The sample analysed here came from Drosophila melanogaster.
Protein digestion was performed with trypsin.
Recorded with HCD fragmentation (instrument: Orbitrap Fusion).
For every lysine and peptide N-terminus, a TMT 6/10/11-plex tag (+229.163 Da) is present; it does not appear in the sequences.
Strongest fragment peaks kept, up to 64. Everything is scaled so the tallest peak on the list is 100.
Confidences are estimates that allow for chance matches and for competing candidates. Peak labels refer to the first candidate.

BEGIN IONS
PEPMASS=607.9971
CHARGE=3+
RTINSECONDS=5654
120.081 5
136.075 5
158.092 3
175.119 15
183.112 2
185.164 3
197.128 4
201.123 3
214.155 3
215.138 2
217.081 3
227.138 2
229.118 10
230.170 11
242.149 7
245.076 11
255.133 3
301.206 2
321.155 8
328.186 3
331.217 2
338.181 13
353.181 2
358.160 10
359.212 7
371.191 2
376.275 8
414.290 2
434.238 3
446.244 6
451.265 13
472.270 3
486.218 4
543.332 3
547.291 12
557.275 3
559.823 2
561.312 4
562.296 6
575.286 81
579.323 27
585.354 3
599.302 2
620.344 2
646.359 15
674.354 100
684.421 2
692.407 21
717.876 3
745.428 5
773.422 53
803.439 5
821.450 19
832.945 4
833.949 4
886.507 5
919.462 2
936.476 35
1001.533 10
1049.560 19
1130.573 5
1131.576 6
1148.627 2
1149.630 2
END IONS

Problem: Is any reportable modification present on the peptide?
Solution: Modifications to report: none.

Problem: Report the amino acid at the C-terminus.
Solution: R, arginine.

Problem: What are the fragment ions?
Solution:
y1+ +R	175.119
y2+ +Y	338.181
y3+ +I	451.265
y4+ +Q	579.323
y5+ +I	692.407
y6+ +E	821.450
y7+ +D	936.476
y8+ +L	1049.560
y9+ +V	1148.627
b1+ +E	359.212
b2+ +S	446.244
b3+ +E	575.286
b4+ +V	674.354
b5+ +V	773.422
b6+ +L	886.507
b7+ +D	1001.533
b8+ +E	1130.573
y1-NH3+	158.092
y2-NH3+	321.155
y3-NH3+	434.238
y4-H2O+	561.312
y4-NH3+	562.296
y6-H2O+	803.439
b3-H2O+	557.275
a1+	331.217
a3+	547.291
a4+	646.359
a5+	745.428
internal-EV-CO	201.123
internal-IQ-CO	214.155
internal-SE	217.081
internal-EV	229.118
internal-IQ	242.149
internal-DE	245.076
internal-EVV	328.186
internal-EIQ-H2O	353.181
internal-LDE	358.160
internal-EIQ	371.191
internal-DEIQ	486.218
immonium Y	136.075
whole tag	230.170
b8+ isotope	1131.576
y9+ isotope	1149.630

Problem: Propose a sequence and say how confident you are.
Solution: ESEVVLDEIQIYR
Estimated confidence: 99%
Lower-ranked matches: none

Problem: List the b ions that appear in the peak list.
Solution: b1, b2, b3, b4, b5, b6, b7 and b8.

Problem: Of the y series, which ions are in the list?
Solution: y1, y2, y3, y4, y5, y6, y7, y8 and y9.